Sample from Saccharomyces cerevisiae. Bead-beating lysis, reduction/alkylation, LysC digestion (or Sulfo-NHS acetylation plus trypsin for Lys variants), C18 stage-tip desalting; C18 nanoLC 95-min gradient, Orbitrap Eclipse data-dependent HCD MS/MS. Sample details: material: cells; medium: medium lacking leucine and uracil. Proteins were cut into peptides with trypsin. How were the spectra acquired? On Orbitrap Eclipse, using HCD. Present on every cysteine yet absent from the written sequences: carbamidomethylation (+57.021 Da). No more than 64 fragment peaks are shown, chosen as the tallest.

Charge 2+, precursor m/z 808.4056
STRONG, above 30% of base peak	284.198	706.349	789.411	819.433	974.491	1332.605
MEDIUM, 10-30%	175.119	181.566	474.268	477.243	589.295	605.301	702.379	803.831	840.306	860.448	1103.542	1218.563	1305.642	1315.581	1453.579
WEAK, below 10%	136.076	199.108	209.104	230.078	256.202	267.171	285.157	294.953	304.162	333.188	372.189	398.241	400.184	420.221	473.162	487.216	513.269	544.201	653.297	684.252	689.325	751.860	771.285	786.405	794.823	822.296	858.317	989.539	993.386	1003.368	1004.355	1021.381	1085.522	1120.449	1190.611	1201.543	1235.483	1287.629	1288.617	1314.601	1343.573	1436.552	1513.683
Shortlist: {"LK[+42.0106]NDENASLDK[+42.0106]ER": 0.90}
Molecular formula: C66H110N20O27; Calculated mass: 1614.7849 Da; Precursor error: +7.2 ppm; Explained intensity: 55%; Protein match: Uncharacterized protein YLR287C (YLR287C, Q05881); Position in protein: 140-152; Taxon: Saccharomyces cerevisiae; Order taken from the database: none
Ions assigned: y1 175.119, ND internal 230.078, a2 256.202, b2-NH3 267.171, b2 284.198, K[+42.0106]N internal 285.157, y2 304.162, b3 398.241, K[+42.0106]ND internal 400.184, NDEN internal 473.162, y3 474.268, b4 513.269, y4 589.295, y5 702.379, y12^2+ 751.860, y6 789.411, y7 860.448, y8 974.491, y9-H2O 1085.522, y9 1103.542, y10-NH3 1201.543, y10 1218.563, y11-H2O 1314.601, y11-NH3 1315.581, y11 1332.605